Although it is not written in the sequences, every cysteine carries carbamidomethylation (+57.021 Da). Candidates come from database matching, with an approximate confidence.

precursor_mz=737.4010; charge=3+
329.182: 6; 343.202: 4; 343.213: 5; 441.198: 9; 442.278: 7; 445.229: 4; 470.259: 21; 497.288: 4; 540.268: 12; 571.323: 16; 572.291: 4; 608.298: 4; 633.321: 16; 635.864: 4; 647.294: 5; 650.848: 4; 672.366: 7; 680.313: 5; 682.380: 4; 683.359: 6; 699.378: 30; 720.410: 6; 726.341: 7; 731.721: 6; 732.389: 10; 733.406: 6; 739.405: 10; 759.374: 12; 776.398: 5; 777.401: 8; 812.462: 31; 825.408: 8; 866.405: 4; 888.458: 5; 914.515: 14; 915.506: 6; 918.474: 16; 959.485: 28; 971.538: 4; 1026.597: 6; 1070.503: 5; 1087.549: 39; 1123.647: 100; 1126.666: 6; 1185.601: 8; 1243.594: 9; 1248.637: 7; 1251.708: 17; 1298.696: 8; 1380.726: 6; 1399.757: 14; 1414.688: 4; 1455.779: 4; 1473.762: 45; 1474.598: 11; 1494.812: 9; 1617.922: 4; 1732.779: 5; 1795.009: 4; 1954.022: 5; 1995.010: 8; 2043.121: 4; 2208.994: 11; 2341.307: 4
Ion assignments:
mz,ion
343.213,y(3) +APR
442.278,y(4) +V
571.323,y(5) +E
699.378,y(6) +Q
812.462,y(7) +I
1026.597,y(9) +LT
1123.647,y(10) +P
1251.708,y(11) +Q
1795.009,y(15)
759.374,b(7)
959.485,b(8) +K[+72.0211]
1087.549,b(9) +Q
1380.726,b(12)-H2O
731.721,precursor-NH3+++
329.182,internal K[+72.0211]Q
470.259,internal IQEV
682.380,internal PLTIQE
Best hit: AALCTELK[+72.0211]QPLTIQEVAPR
Certainty: probable
Modifications: lactylation on K8
Precursor mass error: +1.6 ppm
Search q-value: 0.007
Measured neutral mass: 2209.181 Da

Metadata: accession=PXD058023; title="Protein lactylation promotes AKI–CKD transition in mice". Organism of origin: Mus musculus. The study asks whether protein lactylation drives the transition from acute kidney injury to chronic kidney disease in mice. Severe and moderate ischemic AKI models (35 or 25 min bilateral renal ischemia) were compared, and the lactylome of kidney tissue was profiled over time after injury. Recorded for this sample: material: kidney. For digestion, trypsin was used. MS used: timsTOF Pro. The peak lists were processed by MaxQuant, which moves fragments of known charge to their 1+ m/z.